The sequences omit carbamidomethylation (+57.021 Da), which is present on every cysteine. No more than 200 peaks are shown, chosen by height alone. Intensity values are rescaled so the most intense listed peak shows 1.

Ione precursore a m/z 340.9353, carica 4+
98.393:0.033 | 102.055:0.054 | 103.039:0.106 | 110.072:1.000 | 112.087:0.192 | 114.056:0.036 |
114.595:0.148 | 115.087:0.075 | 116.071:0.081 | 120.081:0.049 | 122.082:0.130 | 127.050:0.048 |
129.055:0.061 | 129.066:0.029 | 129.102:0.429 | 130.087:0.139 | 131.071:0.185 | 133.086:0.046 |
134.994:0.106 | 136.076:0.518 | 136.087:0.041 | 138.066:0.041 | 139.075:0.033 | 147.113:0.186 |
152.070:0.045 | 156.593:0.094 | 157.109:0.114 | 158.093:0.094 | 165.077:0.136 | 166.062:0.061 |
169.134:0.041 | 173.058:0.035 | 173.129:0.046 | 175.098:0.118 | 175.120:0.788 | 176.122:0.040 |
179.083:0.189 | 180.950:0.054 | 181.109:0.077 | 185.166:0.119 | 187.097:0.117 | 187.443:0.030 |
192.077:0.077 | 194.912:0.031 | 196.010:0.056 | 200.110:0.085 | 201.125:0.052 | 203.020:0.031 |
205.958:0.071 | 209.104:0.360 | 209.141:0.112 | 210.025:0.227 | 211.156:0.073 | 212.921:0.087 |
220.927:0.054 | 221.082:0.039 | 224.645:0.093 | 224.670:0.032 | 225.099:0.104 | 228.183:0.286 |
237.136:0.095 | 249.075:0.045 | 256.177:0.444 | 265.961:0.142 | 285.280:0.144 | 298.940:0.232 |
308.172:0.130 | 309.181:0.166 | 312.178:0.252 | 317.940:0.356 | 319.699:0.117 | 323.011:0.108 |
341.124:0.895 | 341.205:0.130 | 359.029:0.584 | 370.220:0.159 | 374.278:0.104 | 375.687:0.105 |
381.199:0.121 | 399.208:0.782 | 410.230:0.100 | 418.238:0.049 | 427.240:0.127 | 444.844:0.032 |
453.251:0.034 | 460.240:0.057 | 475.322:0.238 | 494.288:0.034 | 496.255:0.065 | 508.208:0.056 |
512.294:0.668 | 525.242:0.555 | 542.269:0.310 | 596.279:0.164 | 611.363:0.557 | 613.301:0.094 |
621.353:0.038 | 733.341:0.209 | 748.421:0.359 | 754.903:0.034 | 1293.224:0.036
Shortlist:
- RVNGDAHVISHR: very strong
Theoretical neutral mass: 1359.7120 Da | Protein's organism: Saccharomyces cerevisiae | Neutral mass: 1359.712 Da | Order not fixed by the main ion series: R1-V2
Matched peaks:
mz,ion
110.072,H immonium
112.087,R-NH3 immonium
156.593,y(2)(2+)
157.109,y(1)-H2O
158.093,y(1)-NH3
173.058,int(GD)
173.129,int(IS-CO)
175.120,y(1)
176.122,y(1) iso1
181.109,int(AH-CO)
200.110,y(3)(2+)
201.125,int(IS)
209.104,int(AH)
209.141,int(HV-CO)
225.099,int(SH)
228.183,a(2)
237.136,int(HV)
256.177,b(2)
308.172,int(AHV)
312.178,y(2)
370.220,b(3)
375.687,b(7)(2+)
381.199,y(3)-H2O
399.208,y(3)
410.230,y(7)(2+)
427.240,b(4)
494.288,y(4)-H2O
496.255,y(9)(2+)
512.294,y(4)
525.242,b(5)-NH3
542.269,b(5)
596.279,b(6)-NH3
611.363,y(5)
613.301,b(6)
733.341,b(7)-NH3
748.421,y(6)

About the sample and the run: Organisms in this study: Chlamydomonas reinhardtii and Saccharomyces cerevisiae. Sample details: material: cell lysate; medium: full medium with 2% glucose; extract: GFP-Trap co-immunoprecipitation, on-bead tryptic digest. Digest: trypsin. Acquisition instrument: Q Exactive HF. Where isotope peaks gave a fragment's charge, it was converted to its singly charged m/z.